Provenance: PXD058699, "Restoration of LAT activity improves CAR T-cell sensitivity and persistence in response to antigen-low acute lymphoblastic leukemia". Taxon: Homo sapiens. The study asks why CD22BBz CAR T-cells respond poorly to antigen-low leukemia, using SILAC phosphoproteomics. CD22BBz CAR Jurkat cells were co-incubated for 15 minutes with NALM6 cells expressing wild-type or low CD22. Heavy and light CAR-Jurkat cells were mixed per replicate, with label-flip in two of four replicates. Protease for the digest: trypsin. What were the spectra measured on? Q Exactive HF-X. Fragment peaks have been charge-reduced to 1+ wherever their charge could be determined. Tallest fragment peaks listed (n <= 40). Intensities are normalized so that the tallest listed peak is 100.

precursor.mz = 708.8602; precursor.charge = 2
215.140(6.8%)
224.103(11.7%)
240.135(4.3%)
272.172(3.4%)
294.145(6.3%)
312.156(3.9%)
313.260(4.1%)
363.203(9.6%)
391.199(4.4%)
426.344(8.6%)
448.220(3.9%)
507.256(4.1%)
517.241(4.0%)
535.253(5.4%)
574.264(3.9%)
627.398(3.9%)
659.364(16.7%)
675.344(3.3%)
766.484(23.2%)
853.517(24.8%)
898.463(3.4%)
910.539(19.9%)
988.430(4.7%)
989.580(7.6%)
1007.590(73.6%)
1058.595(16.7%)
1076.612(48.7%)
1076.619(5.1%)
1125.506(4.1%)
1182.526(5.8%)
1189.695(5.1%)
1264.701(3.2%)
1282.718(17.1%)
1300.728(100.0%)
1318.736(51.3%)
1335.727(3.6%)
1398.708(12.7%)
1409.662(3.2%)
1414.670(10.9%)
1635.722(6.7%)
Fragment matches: 1007.59 -> y10, 1076.61 -> y11-H3PO4, 853.52 -> y8, 766.48 -> y7, 910.54 -> y9, 426.34 -> y3, 989.58 -> y10-H2O, 215.14 -> a2, 1189.70 -> y12-H3PO4, 313.26 -> y2, 312.16 -> b3-H3PO4
Best candidate: EIS[Phospho]PGSGPGEIR[Label:13C(6)]K[Label:2H(4)]
Assignment confidence: near certain
Modified residues: phosphorylation on S3, a heavy SILAC label on R12 and a SILAC label on K13; Molecular formula: C50[13C]6H92[2H]4N17O23P; Precursor mass error: +0.2 ppm; Protein: Band 4.1-like protein 2 (EPB41L2, O43491); Residues: 713-725; Protein's organism: Homo sapiens